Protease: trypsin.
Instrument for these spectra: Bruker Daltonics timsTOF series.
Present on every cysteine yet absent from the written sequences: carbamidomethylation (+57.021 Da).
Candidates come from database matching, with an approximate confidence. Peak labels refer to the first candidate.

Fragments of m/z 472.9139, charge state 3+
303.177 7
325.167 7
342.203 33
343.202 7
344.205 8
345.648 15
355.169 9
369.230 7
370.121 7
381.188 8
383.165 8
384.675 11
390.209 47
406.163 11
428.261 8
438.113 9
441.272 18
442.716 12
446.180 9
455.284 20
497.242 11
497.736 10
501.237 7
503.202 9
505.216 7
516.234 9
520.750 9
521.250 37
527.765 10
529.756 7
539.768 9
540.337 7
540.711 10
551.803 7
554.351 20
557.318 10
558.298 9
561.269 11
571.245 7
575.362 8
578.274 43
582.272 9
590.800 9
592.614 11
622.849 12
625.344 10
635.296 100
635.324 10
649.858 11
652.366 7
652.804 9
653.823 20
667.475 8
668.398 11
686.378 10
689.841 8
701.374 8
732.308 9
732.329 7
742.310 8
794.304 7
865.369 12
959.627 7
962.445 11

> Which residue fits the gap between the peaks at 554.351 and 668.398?
A residue mass of 114.043, that of asparagine (N), matches the observed gap of 114.047.

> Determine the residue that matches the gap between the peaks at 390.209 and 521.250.
Subtraction gives 131.041, which matches the residue mass of methionine (M) (131.040).

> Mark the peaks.
303.177: y2; 390.209: y3; 521.250: y4; 578.274: y5; 635.296: y6; 962.445: y9; 342.203: b3; 455.284: b4; 554.351: b5; 668.398: b6; 732.308: y7-NH3; 529.756: y10-NH3++; 441.272: internal DILV

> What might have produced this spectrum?
IDILVNNGGMSQR 99%

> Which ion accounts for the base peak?
It is y6 at m/z 635.296: the last 6 residues (GGMSQR), charge 1+.

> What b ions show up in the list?
b3, b4, b5 and b6.

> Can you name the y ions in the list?
y2, y3, y4, y5, y6 and y9.

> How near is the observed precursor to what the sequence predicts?
The calculated m/z comes out at 472.9136, for an error of +0.5 ppm.